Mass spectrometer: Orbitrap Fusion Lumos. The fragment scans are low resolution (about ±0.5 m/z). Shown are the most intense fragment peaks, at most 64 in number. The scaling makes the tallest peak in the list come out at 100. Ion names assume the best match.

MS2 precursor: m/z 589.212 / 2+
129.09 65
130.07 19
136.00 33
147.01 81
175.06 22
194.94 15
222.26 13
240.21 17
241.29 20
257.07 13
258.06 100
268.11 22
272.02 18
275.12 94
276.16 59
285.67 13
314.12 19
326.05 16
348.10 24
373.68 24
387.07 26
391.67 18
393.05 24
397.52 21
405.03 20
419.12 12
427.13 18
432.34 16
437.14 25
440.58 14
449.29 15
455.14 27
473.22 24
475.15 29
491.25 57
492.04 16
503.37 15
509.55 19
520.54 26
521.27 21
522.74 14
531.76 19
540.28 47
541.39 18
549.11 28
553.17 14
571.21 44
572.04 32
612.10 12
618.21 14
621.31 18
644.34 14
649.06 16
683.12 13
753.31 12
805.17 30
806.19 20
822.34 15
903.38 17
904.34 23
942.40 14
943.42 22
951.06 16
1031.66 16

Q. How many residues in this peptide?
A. Its length is 9 residues.

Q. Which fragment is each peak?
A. 275.12: b2+, 147.01: y1+, 129.09: y1-H2O+, 540.28: prec-H3PO4++, 805.17: y7-H3PO4+, 405.03: y3+, 621.31: y5+, 903.38: y7+, 942.40: y8-H3PO4+, 644.34: b5+, 257.07: b2-H2O+

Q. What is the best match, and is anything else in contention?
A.
1. HHS(+79.97)DSEEEK (confidence 0.95)

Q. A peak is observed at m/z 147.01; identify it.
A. Ion y1+ is the peak at m/z 147.01: the last residue (K), charge 1+.

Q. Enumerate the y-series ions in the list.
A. y1, y3, y5 and y7.

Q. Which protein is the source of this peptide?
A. Zinc finger CCCH domain-containing protein 4 (Zc3h4, Q6ZPZ3), residues 90 to 98.